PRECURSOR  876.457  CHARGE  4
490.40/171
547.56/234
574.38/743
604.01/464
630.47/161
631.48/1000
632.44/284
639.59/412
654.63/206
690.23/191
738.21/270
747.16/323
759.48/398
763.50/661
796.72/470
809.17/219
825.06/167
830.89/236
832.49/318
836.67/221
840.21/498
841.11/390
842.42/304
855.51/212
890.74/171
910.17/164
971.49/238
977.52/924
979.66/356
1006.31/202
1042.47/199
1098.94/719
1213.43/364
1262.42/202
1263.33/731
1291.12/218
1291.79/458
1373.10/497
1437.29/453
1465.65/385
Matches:
- [+229.1629]-HGIILNSEIATN[+0.9840]GETSDTLNNVGYQGPTK[+229.1629]	leaning
- [+229.1629]-HGIILN[+0.9840]SEIATNGETSDTLNNVGYQGPTK[+229.1629]	doubtful
- [+229.1629]-HGIILNSEIATNGETSDTLNN[+0.9840]VGYQGPTK[+229.1629]	doubtful
Protein: Leucine-rich repeat flightless-interacting protein 1 (LRRFIP1, Q32MZ4)
Organism: Homo sapiens
Measured neutral mass: 3501.799 Da
Annotated peaks (top candidate):
y7²⁺	490.40
b8²⁺	547.56
y3	574.38
b9²⁺	604.01
y4	631.48
b10²⁺	639.59
b11²⁺	690.23
y5	759.48
b5	763.50
b15²⁺	890.74
y7	979.66
b18²⁺	1042.47
b19²⁺	1098.94
b21²⁺	1213.43
b22²⁺	1262.42
b23²⁺	1291.12
b24²⁺	1373.10
b26²⁺	1465.65

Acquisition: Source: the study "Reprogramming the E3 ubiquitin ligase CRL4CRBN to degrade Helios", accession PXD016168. The sample material stems from Homo sapiens. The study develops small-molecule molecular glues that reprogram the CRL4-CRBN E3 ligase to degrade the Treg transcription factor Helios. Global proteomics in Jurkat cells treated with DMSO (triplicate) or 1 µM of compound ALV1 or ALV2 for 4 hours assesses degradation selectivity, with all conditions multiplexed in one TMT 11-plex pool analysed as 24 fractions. Sample conditions: run type: fraction series; strain: Jurkat; material: cells; health: T-cell acute lymphoblastic leukemia cell line; time: 4 hours; tmt channels: vehicle (DMSO) x3, ALV1 1 µM, ALV2 1 µM; fraction: 14. Proteins were cut into peptides with trypsin. Instrument = Orbitrap Fusion Lumos; fragmentation = CID. Fragments were measured at unit resolution, so match them within 0.5 m/z.